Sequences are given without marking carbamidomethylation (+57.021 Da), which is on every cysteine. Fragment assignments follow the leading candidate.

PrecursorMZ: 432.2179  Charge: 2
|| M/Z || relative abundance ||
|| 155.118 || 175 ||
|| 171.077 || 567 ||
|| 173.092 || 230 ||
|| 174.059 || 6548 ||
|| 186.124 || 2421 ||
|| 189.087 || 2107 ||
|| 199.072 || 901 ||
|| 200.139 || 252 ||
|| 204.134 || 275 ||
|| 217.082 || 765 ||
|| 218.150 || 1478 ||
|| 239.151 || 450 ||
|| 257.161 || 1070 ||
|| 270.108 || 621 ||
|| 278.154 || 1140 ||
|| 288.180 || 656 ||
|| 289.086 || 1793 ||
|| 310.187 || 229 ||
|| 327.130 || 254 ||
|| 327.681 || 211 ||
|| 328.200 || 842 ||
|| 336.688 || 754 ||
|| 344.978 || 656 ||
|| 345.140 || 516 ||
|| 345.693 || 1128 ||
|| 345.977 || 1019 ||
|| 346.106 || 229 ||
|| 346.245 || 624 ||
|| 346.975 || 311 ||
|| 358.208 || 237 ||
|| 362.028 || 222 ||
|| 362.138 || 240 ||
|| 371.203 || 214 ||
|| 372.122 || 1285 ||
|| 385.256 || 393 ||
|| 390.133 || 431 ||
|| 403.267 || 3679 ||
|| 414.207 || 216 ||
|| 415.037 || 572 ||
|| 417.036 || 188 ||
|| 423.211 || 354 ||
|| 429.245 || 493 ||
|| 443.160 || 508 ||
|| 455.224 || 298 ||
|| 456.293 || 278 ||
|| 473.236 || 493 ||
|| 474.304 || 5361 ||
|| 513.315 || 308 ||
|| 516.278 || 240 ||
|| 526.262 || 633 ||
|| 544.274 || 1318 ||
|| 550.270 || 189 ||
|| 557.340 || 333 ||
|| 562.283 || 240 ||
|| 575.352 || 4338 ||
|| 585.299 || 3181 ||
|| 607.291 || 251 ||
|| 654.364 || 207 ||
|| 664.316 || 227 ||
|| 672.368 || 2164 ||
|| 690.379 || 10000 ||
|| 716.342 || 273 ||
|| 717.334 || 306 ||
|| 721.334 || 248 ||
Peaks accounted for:
- y(7), 690.379
- b(1), 174.059
- y(5), 474.304
- y(6), 575.352
- y(4), 403.267
- int. GK, 186.124
- y(7)-H2O, 672.368
- int. DT-CO, 189.087
- b(2), 289.086
- y(2), 218.150
- b(3)-H2O, 372.122
- y(7)²⁺, 345.693
- int. AGK, 257.161
- int. DT-H2O, 199.072
- int. AGKA, 328.200
- int. DT, 217.082
- y(7)-H2O²⁺, 336.688
- y(6)²⁺, 288.180
- y(3), 346.245
- int. DTAG, 345.140
- b(4)-H2O, 443.160
- b(3), 390.133
- y(4)-H2O, 385.256
- prec-H2O²⁺, 423.211
- y(6)-H2O, 557.340
- y(2)-H2O, 200.139
- a(3), 362.138
- int. TAGK, 358.208
- int. TA, 173.092
Match: (ac)-MDTAGKAK (near certain, 99%)
Modifications: acetylation on the N-terminus | Molecular formula: C35H62N10O13S | Calculated monoisotopic mass: 862.4219 Da | Bonds covered: 6 of 7 | Precursor neutral mass: 862.421 Da

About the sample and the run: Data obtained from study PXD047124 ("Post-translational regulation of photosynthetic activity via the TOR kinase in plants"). Biological source: Nicotiana benthamiana. Experimental condition: material: leaf. The digest was prepared with trypsin. The measurements used Q Exactive as the mass spectrometer and HCD for fragmentation.